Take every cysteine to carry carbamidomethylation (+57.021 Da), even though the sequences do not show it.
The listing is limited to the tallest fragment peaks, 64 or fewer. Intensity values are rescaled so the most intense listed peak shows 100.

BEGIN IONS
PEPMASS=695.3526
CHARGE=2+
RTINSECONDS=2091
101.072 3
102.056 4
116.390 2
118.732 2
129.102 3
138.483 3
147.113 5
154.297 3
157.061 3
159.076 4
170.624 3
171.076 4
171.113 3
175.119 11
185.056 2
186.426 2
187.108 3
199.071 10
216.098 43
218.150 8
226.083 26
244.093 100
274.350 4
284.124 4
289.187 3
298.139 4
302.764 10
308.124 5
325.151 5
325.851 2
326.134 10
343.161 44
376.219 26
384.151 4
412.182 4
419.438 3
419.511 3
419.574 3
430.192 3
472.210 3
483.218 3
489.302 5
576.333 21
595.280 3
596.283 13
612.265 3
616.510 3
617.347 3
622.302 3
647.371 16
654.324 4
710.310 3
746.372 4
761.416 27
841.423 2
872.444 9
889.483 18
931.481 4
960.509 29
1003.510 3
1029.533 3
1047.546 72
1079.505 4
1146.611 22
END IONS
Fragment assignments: 101.072 -> imm. Q | 102.056 -> imm. E | 129.102 -> y(1)-H2O | 147.113 -> y(1) | 159.076 -> internal-SA | 187.108 -> internal-VS | 216.098 -> a(2) | 218.150 -> y(2) | 226.083 -> b(2)-H2O | 244.093 -> b(2) | 289.187 -> y(3) | 325.151 -> b(3)-H2O | 326.134 -> b(3)-NH3 | 343.161 -> b(3) | 376.219 -> y(4) | 412.182 -> b(4)-H2O | 430.192 -> b(4) | 483.218 -> b(5)-H2O | 489.302 -> y(5) | 576.333 -> y(6) | 612.265 -> b(6)-NH3 | 647.371 -> y(7) | 761.416 -> y(8) | 872.444 -> y(9)-NH3 | 960.509 -> y(10) | 1029.533 -> y(11)-H2O | 1047.546 -> y(11) | 1146.611 -> y(12)
Peptide call: NEVSAQNASISAAK 0.99
Mods: none
Theoretical neutral mass: 1388.6896 Da
Share of listed intensity explained: 76%
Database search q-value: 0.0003
Neutral mass: 1388.691 Da
Stretches of unproven order: N1-E2, A5-Q6

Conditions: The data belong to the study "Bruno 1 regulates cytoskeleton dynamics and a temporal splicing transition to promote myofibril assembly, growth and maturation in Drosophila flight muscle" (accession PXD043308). The sample under study is from Drosophila melanogaster. The sample: material: flight muscle. The proteins were cleaved with trypsin. How were the spectra acquired? On Q Exactive HF, using HCD.